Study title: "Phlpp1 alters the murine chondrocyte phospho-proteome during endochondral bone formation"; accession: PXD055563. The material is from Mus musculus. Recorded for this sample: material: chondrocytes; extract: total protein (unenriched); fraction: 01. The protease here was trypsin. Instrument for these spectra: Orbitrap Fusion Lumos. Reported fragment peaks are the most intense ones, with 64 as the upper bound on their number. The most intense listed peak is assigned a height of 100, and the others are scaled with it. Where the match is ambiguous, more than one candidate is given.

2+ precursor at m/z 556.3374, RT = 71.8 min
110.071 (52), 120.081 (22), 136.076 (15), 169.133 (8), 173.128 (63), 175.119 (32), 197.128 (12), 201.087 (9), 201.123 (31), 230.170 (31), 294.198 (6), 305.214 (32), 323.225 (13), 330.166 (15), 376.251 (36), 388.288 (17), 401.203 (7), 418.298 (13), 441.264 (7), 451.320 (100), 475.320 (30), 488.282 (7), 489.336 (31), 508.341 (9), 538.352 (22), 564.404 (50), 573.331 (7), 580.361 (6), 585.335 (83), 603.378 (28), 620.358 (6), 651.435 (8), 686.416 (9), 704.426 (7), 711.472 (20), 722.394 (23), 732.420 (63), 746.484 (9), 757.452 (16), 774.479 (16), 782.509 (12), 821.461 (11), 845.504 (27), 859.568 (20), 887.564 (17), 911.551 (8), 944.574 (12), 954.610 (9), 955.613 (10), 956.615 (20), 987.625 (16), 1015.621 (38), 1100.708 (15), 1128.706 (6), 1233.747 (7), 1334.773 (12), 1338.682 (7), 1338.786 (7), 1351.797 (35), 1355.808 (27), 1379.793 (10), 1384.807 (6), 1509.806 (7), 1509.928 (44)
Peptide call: TVEAFLK[+304.2071]
Chance of being right: 0.98
PTMs: a TMTpro tag on K7 | Formula: C46[13C]7H87N9[15N]2O14 | Calculated monoisotopic mass: 1110.6610 Da | Explained intensity: 27% | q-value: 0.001 | Neutral mass: 1110.660 Da
Annotated peaks:
110.071 52 ?
120.081 22 F immonium
136.076 15 ?
169.133 8 ?
173.128 63 a2
175.119 32 ?
197.128 12 ?
201.087 9 ?
201.123 31 b2
230.170 31 ?
294.198 6 ?
305.214 32 whole tag
323.225 13 ?
330.166 15 b3
376.251 36 ?
388.288 17 ?
401.203 7 b4
418.298 13 ?
441.264 7 ?
451.320 100 y1
475.320 30 ?
488.282 7 ?
489.336 31 ?
508.341 9 ?
538.352 22 ?
564.404 50 y2
573.331 7 ?
580.361 6 ?
585.335 83 ?
603.378 28 ?
620.358 6 ?
651.435 8 ?
686.416 9 ?
704.426 7 ?
711.472 20 y3
722.394 23 ?
732.420 63 ?
746.484 9 ?
757.452 16 ?
774.479 16 ?
782.509 12 y4
821.461 11 ?
845.504 27 ?
859.568 20 ?
887.564 17 ?
911.551 8 y5
944.574 12 ?
954.610 9 ?
955.613 10 ?
956.615 20 ?
987.625 16 ?
1015.621 38 ?
1100.708 15 ?
1128.706 6 ?
1233.747 7 ?
1334.773 12 ?
1338.682 7 ?
1338.786 7 ?
1351.797 35 ?
1355.808 27 ?
1379.793 10 ?
1384.807 6 ?
1509.806 7 ?
1509.928 44 ?